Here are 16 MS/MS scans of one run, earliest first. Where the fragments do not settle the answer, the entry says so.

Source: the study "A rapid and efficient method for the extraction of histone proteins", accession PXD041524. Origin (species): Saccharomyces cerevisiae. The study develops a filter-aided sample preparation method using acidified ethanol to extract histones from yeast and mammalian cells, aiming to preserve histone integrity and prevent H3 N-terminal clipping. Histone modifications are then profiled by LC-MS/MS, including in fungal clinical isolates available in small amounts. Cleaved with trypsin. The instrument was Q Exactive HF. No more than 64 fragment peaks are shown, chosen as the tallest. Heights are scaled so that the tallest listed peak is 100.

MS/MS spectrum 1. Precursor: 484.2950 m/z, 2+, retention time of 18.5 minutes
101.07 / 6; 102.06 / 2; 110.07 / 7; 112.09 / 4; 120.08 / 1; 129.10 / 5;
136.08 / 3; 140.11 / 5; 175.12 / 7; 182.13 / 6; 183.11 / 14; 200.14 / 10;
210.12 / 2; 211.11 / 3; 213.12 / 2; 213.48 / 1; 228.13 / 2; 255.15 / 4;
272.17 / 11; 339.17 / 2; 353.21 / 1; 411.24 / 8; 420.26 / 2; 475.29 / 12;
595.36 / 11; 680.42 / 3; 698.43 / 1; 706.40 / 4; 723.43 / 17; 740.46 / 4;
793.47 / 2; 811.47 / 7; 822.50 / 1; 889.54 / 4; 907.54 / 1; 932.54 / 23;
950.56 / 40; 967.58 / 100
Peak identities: parent 967.58; y5-17 723.43; parent-18^2 475.29; y4-17 595.36; y2 272.17; a2 200.14; y3-17 411.24; y1 175.12; a1 101.07; imm R-17 112.09; y5 740.46; y2-17 255.15; b2-17 211.11; b2-18 210.12; b2 228.13; b6 793.47; b3-17 339.17; y6^2 420.26; y6-17 822.50
Call: QVQK[Propionyl]RPR
Assignment confidence: 0.90
PTMs: propionylation on K4
Calculated monoisotopic mass: 966.5723 Da
Measured neutral mass: 966.575 Da

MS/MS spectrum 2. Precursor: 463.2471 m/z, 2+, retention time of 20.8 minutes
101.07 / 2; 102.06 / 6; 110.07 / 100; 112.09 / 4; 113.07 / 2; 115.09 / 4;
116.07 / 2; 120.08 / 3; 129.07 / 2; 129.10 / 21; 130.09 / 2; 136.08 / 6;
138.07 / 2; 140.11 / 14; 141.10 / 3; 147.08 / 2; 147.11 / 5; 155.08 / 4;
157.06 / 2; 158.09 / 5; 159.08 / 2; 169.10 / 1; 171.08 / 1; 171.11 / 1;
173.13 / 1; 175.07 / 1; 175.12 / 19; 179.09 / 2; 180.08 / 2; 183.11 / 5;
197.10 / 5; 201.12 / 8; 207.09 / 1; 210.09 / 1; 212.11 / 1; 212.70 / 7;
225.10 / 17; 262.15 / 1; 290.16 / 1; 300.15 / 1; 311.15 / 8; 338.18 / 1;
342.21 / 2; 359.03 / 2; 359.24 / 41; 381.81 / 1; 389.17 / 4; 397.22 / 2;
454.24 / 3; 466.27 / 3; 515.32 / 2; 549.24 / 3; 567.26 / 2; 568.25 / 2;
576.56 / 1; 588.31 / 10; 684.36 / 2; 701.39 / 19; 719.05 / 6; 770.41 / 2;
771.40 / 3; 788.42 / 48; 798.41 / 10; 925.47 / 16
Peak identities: imm H 110.07; y6 788.42; y2 359.24; y1 175.12; y5 701.39; b2 225.10; y4 588.31; int SI 201.12; y1-17 158.09; a2 197.10; int SI-18 183.11; imm R-17 112.09; parent-18^2 454.24; b5-18 549.24; y6-17 771.40; y2-17 342.21; b5 567.26; y6-18 770.41; y5-17 684.36; int DK[Propionyl] 300.15; int SI-28 173.13; b3 338.18; b2-18 207.09
Call: HSINDK[Propionyl]R
Assignment confidence: 0.90
PTMs: propionylation on K6
Calculated monoisotopic mass: 924.4777 Da
Measured neutral mass: 924.480 Da

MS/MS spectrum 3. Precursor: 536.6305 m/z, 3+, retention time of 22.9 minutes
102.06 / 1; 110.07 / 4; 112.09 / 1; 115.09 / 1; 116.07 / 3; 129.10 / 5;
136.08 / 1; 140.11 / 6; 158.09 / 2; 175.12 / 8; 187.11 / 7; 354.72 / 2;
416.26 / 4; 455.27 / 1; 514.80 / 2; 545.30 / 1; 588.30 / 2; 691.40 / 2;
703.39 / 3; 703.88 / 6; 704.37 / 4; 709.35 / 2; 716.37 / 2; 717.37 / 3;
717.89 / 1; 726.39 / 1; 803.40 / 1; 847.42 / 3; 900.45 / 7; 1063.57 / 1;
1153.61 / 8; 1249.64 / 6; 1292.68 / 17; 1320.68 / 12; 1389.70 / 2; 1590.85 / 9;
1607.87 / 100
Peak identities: parent 1607.87; y12-17 1292.68; b12 1320.68; y1 175.12; y11 1153.61; y9 900.45; b11 1249.64; y4 416.26; b5-17 691.40; b5^2 354.72; y1-17 158.09; b10-17^2 588.30; y7 716.37; y8 803.40; imm R-17 112.09; b9 1063.57; b3 455.27; y5 545.30; imm E 102.06
Call: [Propionyl]-KNRPRPSGNEGAIR
Assignment confidence: 0.50
Alternatives: K[Propionyl]NRPRPSGNEGAIR [0.30]; other [0.20]
Measured neutral mass: 1606.870 Da

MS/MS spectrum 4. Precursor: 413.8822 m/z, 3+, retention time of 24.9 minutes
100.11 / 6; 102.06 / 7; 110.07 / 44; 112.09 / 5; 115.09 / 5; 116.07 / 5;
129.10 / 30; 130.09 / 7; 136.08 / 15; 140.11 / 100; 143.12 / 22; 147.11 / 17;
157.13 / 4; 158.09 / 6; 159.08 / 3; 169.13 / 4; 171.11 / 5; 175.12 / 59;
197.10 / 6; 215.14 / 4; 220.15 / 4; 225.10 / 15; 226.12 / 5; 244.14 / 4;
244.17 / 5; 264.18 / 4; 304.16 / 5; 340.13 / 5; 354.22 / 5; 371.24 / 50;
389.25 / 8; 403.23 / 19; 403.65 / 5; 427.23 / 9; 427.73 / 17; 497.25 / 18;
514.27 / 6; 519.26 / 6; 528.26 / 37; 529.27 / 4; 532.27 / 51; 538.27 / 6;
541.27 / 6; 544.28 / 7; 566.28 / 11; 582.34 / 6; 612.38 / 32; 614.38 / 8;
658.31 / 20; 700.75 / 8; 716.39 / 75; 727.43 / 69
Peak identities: y5 716.39; y1 175.12; y4 532.27; imm H 110.07; y8^2 528.26; y3 403.23; y6^2 427.23; imm E 102.06; y4-18 514.27; y8-18^2 519.26; y1-17 158.09; y2 304.16; imm R-17 112.09; int DSH 340.13; a1 157.13
Call: K[Propionyl]DSHK[Propionyl]EVER
Assignment confidence: 0.80
Alternatives: [Propionyl]-KDSHK[Propionyl]EVER [0.10]
Measured neutral mass: 1238.625 Da

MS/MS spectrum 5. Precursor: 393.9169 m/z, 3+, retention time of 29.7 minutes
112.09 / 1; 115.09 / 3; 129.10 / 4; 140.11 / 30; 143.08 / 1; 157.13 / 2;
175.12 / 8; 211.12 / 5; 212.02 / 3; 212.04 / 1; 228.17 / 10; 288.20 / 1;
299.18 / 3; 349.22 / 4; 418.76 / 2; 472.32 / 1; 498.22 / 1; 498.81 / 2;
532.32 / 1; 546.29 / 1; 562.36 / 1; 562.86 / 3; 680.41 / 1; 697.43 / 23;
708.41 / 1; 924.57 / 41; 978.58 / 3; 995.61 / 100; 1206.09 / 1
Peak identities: y8 995.61; y7 924.57; y5 697.43; a2 228.17; y1 175.12; y5^2 349.22; int AA-28 115.09; int AAR 299.18; y8-17 978.58; a1 157.13; y6-17^2 418.76; b6 708.41; y5-17 680.41; y2 288.20; int AA 143.08; imm R-17 112.09; y3 472.32
Call: K[Propionyl]AARPQK[Propionyl]LR
Assignment confidence: 0.45
Alternatives: [Propionyl]-KAARPQK[Propionyl]LR [0.40]
Measured neutral mass: 1178.729 Da

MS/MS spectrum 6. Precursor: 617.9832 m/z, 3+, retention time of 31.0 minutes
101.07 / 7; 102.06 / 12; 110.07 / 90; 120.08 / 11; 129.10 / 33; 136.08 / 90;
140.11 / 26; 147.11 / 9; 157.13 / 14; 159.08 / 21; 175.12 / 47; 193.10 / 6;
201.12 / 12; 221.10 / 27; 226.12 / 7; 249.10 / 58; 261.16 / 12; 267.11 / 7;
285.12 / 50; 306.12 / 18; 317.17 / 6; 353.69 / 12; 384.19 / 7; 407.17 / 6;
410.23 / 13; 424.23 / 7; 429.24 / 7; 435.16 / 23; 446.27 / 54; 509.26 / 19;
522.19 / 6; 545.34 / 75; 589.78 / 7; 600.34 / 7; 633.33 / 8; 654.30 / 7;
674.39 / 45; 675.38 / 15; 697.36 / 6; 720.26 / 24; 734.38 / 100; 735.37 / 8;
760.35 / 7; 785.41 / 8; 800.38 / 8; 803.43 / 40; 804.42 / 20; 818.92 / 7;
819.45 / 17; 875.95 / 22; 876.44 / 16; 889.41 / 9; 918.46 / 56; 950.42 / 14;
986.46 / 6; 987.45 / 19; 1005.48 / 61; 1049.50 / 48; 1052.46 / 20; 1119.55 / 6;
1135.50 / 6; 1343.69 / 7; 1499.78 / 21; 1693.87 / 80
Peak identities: b7 734.38; imm H 110.07; y14 1693.87; y4 545.34; y8 1005.48; y7 918.46; y3 446.27; b10 1049.50; y1 175.12; y5 674.39; y6 803.43; y15^2 875.95; b2 159.08; y12 1499.78; b5 509.26; imm E 102.06; int IS 201.12; y6-18 785.41; y13^2 818.92; int PQ 226.12; b12^2 654.30; imm Q 101.07; y3-17 429.24; b11^2 589.78; b8^2 424.23; y11 1343.69
Call: TGGHRPQISDEEVSK[Propionyl]R
Assignment confidence: 0.45
Alternatives: TGGHRPQLSDEEVSK[Propionyl]R [0.45]
Measured neutral mass: 1850.928 Da

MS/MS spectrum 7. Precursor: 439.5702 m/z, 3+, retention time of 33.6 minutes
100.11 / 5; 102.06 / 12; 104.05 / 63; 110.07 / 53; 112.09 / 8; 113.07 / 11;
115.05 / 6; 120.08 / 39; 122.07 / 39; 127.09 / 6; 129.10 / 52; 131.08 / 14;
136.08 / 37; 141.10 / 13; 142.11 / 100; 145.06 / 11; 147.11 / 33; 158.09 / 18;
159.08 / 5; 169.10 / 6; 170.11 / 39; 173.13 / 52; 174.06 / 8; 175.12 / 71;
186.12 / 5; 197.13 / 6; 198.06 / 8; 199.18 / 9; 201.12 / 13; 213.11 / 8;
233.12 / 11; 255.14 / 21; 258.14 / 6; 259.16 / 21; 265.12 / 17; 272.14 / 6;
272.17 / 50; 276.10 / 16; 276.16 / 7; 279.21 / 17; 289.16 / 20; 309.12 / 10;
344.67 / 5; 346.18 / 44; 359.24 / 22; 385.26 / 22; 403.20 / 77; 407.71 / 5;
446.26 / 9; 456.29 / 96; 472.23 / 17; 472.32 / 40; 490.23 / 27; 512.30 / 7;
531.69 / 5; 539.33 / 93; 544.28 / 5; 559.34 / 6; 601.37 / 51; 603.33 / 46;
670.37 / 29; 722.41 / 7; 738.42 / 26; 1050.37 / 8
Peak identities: y1 175.12; imm H 110.07; y5 601.37; y4 472.32; imm Y 136.08; y6 738.42; y3 359.24; y1-17 158.09; imm E 102.06; imm R-17 112.09
Call: TK[Propionyl]YEHELALR as its M+1 isotope
Assignment confidence: 0.90
PTMs: propionylation on K2
Calculated monoisotopic mass: 1314.6932 Da
Measured neutral mass: 1315.689 Da (M+1 peak)

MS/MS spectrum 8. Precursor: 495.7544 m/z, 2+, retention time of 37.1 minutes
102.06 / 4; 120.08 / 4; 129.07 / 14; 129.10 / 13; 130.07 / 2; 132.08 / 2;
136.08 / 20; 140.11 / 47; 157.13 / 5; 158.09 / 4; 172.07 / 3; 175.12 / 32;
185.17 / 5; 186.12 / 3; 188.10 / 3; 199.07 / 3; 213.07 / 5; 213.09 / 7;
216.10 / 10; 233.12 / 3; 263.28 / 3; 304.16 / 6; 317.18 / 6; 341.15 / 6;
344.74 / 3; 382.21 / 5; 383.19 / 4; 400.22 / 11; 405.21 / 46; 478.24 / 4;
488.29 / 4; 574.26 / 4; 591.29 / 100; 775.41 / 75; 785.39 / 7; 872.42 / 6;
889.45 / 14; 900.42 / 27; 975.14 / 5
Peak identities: y4 591.29; y5 775.41; y3 405.21; y1 175.12; y6 889.45; b3 400.22; b2 216.10; y6-17 872.42; y2 304.16; b3-18 382.21; imm E 102.06; y4-17 574.26; y1-17 158.09; b3-17 383.19; b2-17 199.07; a2 188.10
Call: TNK[Propionyl]WTER
Assignment confidence: 0.90
PTMs: propionylation on K3
Calculated monoisotopic mass: 989.4930 Da
Measured neutral mass: 989.494 Da

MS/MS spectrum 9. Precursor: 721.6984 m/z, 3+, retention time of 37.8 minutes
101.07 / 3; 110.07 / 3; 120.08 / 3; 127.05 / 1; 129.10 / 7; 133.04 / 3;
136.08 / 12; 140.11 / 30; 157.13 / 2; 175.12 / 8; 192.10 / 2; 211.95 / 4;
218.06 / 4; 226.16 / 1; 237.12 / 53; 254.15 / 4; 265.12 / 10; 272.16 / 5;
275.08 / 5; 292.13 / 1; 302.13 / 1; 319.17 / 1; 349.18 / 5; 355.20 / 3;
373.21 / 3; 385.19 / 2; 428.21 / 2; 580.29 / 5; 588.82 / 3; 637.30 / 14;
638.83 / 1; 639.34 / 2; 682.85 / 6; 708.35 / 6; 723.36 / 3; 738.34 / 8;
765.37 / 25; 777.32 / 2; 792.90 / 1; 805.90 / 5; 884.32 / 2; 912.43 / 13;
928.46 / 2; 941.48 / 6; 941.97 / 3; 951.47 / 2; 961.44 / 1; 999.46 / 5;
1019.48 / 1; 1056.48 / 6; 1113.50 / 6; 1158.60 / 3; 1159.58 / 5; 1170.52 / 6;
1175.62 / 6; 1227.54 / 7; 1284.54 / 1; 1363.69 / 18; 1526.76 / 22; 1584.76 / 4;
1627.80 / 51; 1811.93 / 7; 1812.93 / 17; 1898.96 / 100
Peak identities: y15 1898.96; a2 237.12; y13 1627.80; y12 1526.76; y11 1363.69; imm Y 136.08; b2 265.12; y1 175.12; y6 738.34; y14 1811.93; y9 1175.62; int SK[Propionyl] 272.16; y13-17^2 805.90; y3 349.18; int SK[Propionyl]-18 254.15; y9-17 1158.60; int SK[Propionyl]T-18 355.20; int SK[Propionyl]T 373.21; b15^2 951.47; y10^2 638.83
Call: TYSK[Propionyl]TYSTPK[Propionyl]RPYESSR
Assignment confidence: 0.80
Alternatives: other [0.20]
Measured neutral mass: 2162.073 Da

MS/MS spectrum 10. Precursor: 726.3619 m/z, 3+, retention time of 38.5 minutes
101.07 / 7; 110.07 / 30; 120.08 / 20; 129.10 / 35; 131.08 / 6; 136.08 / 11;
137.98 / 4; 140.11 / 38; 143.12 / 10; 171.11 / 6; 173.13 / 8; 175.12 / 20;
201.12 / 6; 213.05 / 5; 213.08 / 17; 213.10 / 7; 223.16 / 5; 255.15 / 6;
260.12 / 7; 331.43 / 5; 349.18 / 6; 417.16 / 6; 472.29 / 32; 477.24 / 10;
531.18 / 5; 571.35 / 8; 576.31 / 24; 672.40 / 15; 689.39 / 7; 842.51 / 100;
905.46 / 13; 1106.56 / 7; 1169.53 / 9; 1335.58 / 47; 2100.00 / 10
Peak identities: y5 576.31; y1 175.12; y8 905.46; y4 477.24; imm Q 101.07; y10 1106.56; y6 689.39; y3 349.18
Call: TEELNK[Propionyl]EVASNSELVQSSR as its M+1 isotope
Assignment confidence: 0.20
Alternatives: TEELN[Deamidated]K[Propionyl]EVASNSELVQSSR [0.15]; other [0.65]
Measured neutral mass: 2176.064 Da (M+1 peak)

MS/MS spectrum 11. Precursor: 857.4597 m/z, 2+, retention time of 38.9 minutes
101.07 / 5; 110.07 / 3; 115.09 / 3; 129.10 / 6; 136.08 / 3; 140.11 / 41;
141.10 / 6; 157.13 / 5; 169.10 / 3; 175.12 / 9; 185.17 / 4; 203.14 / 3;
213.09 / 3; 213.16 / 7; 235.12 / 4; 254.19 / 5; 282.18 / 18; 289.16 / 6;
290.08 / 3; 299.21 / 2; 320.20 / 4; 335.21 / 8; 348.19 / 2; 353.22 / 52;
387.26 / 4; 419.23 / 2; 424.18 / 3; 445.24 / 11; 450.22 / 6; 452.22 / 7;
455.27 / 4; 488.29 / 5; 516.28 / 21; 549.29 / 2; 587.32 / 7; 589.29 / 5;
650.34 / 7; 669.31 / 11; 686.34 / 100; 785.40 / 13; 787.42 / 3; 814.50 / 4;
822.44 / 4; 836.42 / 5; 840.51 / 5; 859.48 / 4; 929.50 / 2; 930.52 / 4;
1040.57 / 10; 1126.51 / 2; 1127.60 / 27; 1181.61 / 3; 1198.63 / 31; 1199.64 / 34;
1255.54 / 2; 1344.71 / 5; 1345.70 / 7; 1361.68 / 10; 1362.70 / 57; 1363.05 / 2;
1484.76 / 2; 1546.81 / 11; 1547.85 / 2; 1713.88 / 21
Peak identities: y5 686.34; b3 353.22; y10 M+1 1199.64; y10 1198.63; y9 1127.60; b4 516.28; int PK[Propionyl] 282.18; y6 785.40; y5-17 669.31; int PK[Propionyl]Y 445.24; y8 1040.57; y11 1361.68; y1 175.12; b3-18 335.21; y3 452.22; b5 587.32; a2 141.10; y2 289.16; y4 589.29; a4 488.29; int PK[Propionyl]-28 254.19; int K[Propionyl]Y-28 320.20; int PH 235.12; imm H 110.07; b2 169.10; imm Y 136.08; y10-17 1181.61; int K[Propionyl]YA 419.23; b8 929.50; int K[Propionyl]Y 348.19
Call: APK[Propionyl]YASK[Propionyl]AVPHYNR
Assignment confidence: 0.90
PTMs: propionylation on K3 and propionylation on K7
Calculated monoisotopic mass: 1712.8998 Da
Measured neutral mass: 1712.905 Da

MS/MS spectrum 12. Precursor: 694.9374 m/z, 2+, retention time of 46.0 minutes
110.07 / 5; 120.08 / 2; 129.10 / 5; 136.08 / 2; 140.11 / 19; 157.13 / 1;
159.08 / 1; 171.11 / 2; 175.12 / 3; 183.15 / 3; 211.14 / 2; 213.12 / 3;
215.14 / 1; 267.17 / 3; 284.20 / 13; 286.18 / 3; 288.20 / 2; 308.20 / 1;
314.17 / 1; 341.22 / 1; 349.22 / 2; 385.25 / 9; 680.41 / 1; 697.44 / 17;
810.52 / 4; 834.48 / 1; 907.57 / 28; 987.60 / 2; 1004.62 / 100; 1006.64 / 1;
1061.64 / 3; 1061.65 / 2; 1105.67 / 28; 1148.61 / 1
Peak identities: y8 1004.62; y9 1105.67; y7 907.57; y5 697.44; b2 284.20; b3 385.25; y6 810.52; y1 175.12; int K[Propionyl]T 286.18; b2-17 267.17; int PL-28 183.15; int PL 211.14; y5^2 349.22; y8-17 987.60; y2 288.20; y5-17 680.41; int PPL 308.20
Call: VK[Propionyl]TPPLPK[Propionyl]QIR
Assignment confidence: 0.90
PTMs: propionylation on K2 and propionylation on K8
Calculated monoisotopic mass: 1387.8551 Da
Measured neutral mass: 1387.860 Da

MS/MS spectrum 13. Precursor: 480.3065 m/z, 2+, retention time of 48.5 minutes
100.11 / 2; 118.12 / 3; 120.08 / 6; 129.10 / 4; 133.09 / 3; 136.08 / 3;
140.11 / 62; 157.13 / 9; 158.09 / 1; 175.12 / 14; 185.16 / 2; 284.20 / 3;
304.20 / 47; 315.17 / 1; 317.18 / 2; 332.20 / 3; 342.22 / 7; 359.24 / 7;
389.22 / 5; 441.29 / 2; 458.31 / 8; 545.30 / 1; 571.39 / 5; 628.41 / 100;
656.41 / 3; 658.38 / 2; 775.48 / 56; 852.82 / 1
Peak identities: y5 628.41; y6 775.48; a2 304.20; y1 175.12; a1 157.13; y3 458.31; y2-17 342.22; y2 359.24; imm F 120.08; b3 389.22; y4 571.39; int VK[Propionyl] 284.20; b2 332.20; y3-17 441.29; y1-17 158.09; b2-17 315.17
Call: K[Propionyl]FGLVK[Propionyl]R
Assignment confidence: 0.55
Alternatives: [Propionyl]-KFGLVK[Propionyl]R [0.30]
Measured neutral mass: 958.598 Da

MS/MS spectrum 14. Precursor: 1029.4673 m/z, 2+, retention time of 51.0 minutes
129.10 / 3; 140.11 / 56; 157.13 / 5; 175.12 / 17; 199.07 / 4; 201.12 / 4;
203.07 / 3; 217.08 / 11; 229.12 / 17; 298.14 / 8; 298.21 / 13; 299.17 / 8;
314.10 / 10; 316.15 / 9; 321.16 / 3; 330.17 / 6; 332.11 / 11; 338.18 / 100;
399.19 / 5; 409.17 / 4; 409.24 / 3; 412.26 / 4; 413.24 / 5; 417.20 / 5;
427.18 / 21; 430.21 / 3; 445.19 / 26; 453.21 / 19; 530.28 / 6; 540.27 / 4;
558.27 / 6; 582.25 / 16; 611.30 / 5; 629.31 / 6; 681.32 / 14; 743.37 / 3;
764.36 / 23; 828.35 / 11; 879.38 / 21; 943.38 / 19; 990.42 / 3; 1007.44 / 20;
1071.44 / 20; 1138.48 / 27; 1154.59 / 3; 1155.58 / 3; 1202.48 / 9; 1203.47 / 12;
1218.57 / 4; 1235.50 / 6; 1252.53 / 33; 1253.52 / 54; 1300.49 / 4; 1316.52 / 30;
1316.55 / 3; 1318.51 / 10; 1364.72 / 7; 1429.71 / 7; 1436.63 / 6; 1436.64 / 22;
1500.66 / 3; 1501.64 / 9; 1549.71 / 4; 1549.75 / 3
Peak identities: y2 338.18; y10-64 1252.53; y10 1316.52; y9-64 1138.48; b4 445.19; y6-64 764.36; y11-64 1436.64; y7-64 879.38; b4-18 427.18; y8 1071.44; y8-64 1007.44; y3 453.21; y7 943.38; b2 229.12; y1 175.12; y4 582.25; y5 681.32; int LK[Propionyl] 298.21; int SE 217.08; int DSE 332.11; y6 828.35; int DSE-18 314.10; b3 316.15; y9 1202.48; b3-18 298.14; int K[Propionyl]N 299.17; b5 558.27; a5 530.28; int SEL 330.17; a4 417.20; int LK[Propionyl]N 412.26; b5-18 540.27; int SE-18 199.07; a2 201.12; int DS 203.07; int K[Propionyl]NM 430.21; y2-17 321.16
Call: LDSELK[Propionyl]NMQDM[Oxidation]VEDYR
Assignment confidence: 0.90
PTMs: propionylation on K6 and oxidation on M11
Calculated monoisotopic mass: 2056.9082 Da
Measured neutral mass: 2056.920 Da

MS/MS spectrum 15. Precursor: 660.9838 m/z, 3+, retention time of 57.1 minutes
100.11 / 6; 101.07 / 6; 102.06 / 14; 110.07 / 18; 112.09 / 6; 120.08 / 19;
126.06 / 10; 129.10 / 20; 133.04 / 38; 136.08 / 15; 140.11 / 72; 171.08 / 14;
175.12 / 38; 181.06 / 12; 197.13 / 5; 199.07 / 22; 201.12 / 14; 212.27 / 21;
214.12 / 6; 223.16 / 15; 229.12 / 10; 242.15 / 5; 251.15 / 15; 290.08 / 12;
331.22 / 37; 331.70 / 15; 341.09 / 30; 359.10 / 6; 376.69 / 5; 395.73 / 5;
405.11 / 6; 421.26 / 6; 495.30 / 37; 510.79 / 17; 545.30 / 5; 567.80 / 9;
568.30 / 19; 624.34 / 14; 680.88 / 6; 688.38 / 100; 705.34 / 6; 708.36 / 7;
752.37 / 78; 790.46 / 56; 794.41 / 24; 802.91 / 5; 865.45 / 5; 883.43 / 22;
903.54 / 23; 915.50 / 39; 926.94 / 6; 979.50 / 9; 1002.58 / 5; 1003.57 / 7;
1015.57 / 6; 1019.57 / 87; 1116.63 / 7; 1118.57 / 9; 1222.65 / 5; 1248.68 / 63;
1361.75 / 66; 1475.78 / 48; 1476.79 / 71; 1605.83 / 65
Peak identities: y7 1019.57; y11 M+1 1476.79; y11 1475.78; y1 175.12; imm C(cam) 133.04; y2 331.22; y12-17^2 794.41; b2-18 199.07; imm F 120.08; a1 102.06; y9^2 624.34; y8^2 567.80; b3-18 359.10; int C[Carbamidomethyl]ED 405.11; y5-17 705.34; imm R-17 112.09; y10^2 680.88; y12^2 802.91
Call: ESC[Carbamidomethyl]EDILDLK[Propionyl]EFDRR
Assignment confidence: 0.80
Alternatives: other [0.20]
Measured neutral mass: 1979.930 Da

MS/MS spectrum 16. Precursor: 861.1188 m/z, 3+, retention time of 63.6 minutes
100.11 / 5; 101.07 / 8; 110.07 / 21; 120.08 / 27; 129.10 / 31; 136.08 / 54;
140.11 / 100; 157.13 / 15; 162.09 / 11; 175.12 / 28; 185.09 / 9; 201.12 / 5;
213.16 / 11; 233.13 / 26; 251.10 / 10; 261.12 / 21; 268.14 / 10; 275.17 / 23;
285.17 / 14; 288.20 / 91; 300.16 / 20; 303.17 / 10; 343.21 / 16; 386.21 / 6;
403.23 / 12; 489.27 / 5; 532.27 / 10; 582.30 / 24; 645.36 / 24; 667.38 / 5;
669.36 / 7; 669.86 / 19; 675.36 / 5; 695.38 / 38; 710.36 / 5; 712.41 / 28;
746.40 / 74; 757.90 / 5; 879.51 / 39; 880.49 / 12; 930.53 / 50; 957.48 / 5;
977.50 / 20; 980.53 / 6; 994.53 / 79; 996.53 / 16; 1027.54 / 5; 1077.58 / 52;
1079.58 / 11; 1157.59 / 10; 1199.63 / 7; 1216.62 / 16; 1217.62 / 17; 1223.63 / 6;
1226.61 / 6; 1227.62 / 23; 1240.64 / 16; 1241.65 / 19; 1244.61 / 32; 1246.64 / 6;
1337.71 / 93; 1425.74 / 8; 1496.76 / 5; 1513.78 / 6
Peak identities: y10 1337.71; y2 288.20; b8 994.53; y6 746.40; imm Y 136.08; y8 1077.58; y7 930.53; b7 879.51; b6 695.38; b10 1244.61; y1 175.12; imm F 120.08; int PY-28 233.13; y5 645.36; b5 582.30; int PY 261.12; b8-17 977.50; int K[Propionyl]D 300.16; y9 M+1 1241.65; y9 1240.64; b2 285.17; y3 403.23; y4 532.27; b2-17 268.14; b9 1157.59; int YS 251.10; int SP 185.09; a1 101.07; y10^2 669.36; b10-18 1226.61; y9-17 1223.63; y3-17 386.21; a6 667.38
Call: QRPAEIK[Propionyl]DYSPYFK[Propionyl]TIEDLR
Assignment confidence: 0.90
PTMs: propionylation on K7 and propionylation on K14
Calculated monoisotopic mass: 2580.3224 Da
Measured neutral mass: 2580.335 Da